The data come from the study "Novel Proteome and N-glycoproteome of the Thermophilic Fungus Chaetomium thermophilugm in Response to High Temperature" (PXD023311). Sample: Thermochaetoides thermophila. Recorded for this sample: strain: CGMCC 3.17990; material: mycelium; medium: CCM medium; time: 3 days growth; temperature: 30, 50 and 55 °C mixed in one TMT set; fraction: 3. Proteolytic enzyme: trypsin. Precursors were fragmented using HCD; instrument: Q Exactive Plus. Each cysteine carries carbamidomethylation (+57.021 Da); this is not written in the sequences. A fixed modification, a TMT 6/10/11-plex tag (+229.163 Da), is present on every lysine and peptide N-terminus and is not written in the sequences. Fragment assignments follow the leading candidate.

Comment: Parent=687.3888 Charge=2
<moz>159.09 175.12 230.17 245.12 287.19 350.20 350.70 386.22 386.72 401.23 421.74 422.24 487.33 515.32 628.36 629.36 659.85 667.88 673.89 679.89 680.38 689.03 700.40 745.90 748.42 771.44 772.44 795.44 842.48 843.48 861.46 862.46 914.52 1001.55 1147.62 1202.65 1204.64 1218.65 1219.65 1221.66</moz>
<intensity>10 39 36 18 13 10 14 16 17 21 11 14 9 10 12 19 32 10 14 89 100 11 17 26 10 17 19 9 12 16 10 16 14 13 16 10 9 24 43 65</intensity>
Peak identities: 175.12 y1; 287.19 b1; 401.23 b2; 628.36 b4; 245.12 y2-NH3; 230.17 intact tag
Rank 1: GNLNAAAASLSR
Conf.: 0.90
Also possible: nothing close
Mods: only the fixed ones | Formula: C54[13C]4H101N18[15N]O19 | Calculated mass: 1372.7626 Da | Precursor mass error: +0.3 ppm | Intensity explained: 16% | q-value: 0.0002 | Protein match: Putative transporter protein (CTHT_0019260, G0S312) | Position in protein: 359-370 | Order not fixed by the main ion series: L3-N4, A5-S11